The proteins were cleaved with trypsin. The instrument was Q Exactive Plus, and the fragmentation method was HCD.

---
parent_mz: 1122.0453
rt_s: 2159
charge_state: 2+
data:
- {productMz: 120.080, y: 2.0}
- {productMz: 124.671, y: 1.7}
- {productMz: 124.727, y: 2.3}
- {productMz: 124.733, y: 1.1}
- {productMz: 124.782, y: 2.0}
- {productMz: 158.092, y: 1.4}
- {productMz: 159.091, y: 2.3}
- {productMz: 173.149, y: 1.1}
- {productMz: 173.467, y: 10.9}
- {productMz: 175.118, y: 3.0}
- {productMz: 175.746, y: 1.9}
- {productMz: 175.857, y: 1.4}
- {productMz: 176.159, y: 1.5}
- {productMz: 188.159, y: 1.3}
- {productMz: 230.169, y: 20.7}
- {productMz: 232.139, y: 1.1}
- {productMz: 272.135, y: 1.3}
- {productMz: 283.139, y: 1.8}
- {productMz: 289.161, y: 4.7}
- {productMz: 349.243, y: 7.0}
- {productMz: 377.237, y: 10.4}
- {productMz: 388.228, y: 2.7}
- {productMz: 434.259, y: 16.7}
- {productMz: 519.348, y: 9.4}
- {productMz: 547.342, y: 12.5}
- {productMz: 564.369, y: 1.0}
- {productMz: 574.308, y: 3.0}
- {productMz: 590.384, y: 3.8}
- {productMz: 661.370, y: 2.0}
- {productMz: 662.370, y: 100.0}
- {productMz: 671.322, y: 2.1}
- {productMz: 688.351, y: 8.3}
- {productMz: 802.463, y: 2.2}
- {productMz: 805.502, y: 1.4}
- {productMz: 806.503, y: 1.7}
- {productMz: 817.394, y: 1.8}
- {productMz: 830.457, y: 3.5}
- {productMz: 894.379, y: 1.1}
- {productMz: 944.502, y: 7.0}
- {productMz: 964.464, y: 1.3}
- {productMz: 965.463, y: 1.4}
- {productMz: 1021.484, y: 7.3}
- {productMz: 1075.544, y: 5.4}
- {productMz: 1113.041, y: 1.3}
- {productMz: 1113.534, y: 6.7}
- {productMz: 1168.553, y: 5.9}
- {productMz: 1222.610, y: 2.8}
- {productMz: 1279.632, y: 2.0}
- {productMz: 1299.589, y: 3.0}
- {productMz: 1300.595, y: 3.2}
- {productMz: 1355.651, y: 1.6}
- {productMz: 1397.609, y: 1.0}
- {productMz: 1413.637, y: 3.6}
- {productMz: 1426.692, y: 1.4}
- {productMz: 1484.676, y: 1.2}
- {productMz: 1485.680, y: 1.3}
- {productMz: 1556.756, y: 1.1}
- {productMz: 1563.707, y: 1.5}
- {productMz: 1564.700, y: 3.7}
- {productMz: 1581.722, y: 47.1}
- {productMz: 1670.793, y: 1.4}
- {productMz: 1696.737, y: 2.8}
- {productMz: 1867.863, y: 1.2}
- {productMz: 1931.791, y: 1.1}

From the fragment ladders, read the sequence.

Since the precursor at m/z 1122.0453 has charge 2+, its neutral mass is 2242.076 Da.

Starting from water plus a proton (19.018), the y series reads from the C-terminus:
y1 175.118: +156.100 = R
y2 232.139: +57.021 = G
y3 289.161: +57.022 = G
y4 388.228: +99.067 = V
y5 574.308: +186.080 = W
y6 688.351: +114.043 = N
y7 817.394: +129.043 = E
y8 964.464: +147.070 = F
y9 1021.484: +57.020 = G
y10 1168.553: +147.069 = F
y11 1299.589: +131.036 = M
y12 1413.637: +114.048 = N
y13 1484.676: +71.039 = A
y14 1581.722: +97.046 = P
y15 1696.737: +115.015 = D
Intact peptide (MH+) less the final y ion: 546.35 = residues not identified by this step

Starting from a proton (1.007), the b series reads from the N-terminus:
b1 377.237: +376.230 = F with the terminal +229.16
b2 434.259: +57.022 = G
b3 547.342: +113.083 = L/I
b4 662.370: +115.028 = D
b6 830.457: +168.087 = a gap consistent with A + P
b7 944.502: +114.045 = N
b8 1075.544: +131.042 = M
b9 1222.610: +147.066 = F
b10 1279.632: +57.022 = G
b11 1426.692: +147.060 = F

Matched to [TMT6plex]-FGIDPANMFGFENWVGGR, 2242.083 Da calc. Note that the steps do not separate L from I.

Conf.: very high, 99%
Fragment matches: 175.118 [y1 +R] | 232.139 [y2 +G] | 289.161 [y3 +G] | 388.228 [y4 +V] | 574.308 [y5 +W] | 688.351 [y6 +N] | 817.394 [y7 +E] | 964.464 [y8 +F] | 1021.484 [y9 +G] | 1168.553 [y10 +F] | 1299.589 [y11 +M] | 1413.637 [y12 +N] | 1484.676 [y13 +A] | 1581.722 [y14 +P] | 1696.737 [y15 +D] | 377.237 [b1 +[TMT6plex]-F] | 434.259 [b2 +G] | 547.342 [b3 +I] | 662.370 [b4 +D] | 830.457 [b6 +PA] | 944.502 [b7 +N] | 1075.544 [b8 +M] | 1222.610 [b9 +F] | 1279.632 [b10 +G] | 1426.692 [b11 +F] | 158.092 [y1-NH3] | 272.135 [y3-NH3] | 671.322 [y6-NH3] | 1563.707 [y14-H2O] | 1564.700 [y14-NH3] | 349.243 [a1] | 519.348 [a3] | 802.463 [a6] | 1113.041 [parent-H2O^2] | 1113.534 [parent-NH3^2] | 283.139 [internal PAN] | 120.080 [imm. F] | 159.091 [imm. W] | 230.169 [tag ion] | 965.463 [y8 13C] | 1300.595 [y11 13C] | 1485.680 [y13 13C]